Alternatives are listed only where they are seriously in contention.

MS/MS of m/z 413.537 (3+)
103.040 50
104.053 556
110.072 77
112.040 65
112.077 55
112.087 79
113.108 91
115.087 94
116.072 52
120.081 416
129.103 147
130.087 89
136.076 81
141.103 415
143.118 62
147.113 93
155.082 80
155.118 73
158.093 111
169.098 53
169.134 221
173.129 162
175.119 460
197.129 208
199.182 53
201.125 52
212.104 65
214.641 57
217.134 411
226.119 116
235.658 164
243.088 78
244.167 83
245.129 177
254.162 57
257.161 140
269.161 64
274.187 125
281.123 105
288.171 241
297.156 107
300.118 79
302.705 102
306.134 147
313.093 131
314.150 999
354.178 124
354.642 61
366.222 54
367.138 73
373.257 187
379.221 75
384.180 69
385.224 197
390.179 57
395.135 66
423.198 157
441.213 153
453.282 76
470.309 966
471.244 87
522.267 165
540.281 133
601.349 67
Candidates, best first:
- AAT[+79.9663]AGSVMPVVR: 0.50
- AATAGS[+79.9663]VMPVVR: 0.45
The doubt is over which residue is modified.
Annotated peaks, assuming the first: 104.053 = imm(M) | 112.087 = imm(R-NH3) | 115.087 = a2 | 158.093 = y1-NH3 | 175.119 = y1 | 226.119 = b3-H3PO4 | 235.658 = y4++ | 257.161 = y2-NH3 | 274.187 = y2 | 297.156 = b4-H3PO4 | 354.178 = b5-H3PO4 | 367.138 = a4 | 373.257 = y3 | 385.224 = y7-H2O++ | 395.135 = b4 | 441.213 = b6-H3PO4 | 453.282 = y4-NH3 | 470.309 = y4 | 540.281 = b7-H3PO4 | 601.349 = y5

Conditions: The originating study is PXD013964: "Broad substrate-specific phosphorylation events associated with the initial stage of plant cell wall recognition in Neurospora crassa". In terms of species, the sample is from Neurospora crassa. Recorded for this sample: strain: FGSC 2489; genotype: wild type; medium: Vogel's salts, pre-grown on 2% sucrose; treatment: D-xylose; dose: 2 mM; time: 2 minute; extract: IMAC phosphopeptide enrichment. Protease: trypsin. Measurements were performed with Q Exactive as the instrument.